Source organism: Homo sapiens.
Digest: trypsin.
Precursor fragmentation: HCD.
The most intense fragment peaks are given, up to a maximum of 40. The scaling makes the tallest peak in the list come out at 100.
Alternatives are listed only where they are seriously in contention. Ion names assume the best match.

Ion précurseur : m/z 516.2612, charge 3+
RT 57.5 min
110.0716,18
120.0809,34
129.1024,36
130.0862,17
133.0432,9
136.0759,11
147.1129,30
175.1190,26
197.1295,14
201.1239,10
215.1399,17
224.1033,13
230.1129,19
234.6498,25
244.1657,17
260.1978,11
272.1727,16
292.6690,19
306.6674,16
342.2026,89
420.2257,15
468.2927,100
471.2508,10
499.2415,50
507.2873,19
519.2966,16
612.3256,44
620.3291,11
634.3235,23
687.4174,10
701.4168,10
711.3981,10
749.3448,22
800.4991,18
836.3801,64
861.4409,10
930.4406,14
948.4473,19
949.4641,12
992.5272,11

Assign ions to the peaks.
110.0716: imm(H), 129.1024: y1-H2O, 130.0862: y1-NH3, 133.0432: imm(C(cam)), 147.1129: y1, 197.1295: a2, 260.1978: y2, 306.6674: b5²⁺, 420.2257: y3, 499.2415: b4, 519.2966: y4, 612.3256: b5, 634.3235: y5, 711.3981: b6, 749.3448: y6, 836.3801: y7

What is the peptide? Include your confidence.
[Gln->pyro-Glu]-QLHHLVSDDVC[Carbamidomethyl]LK - confident, 99%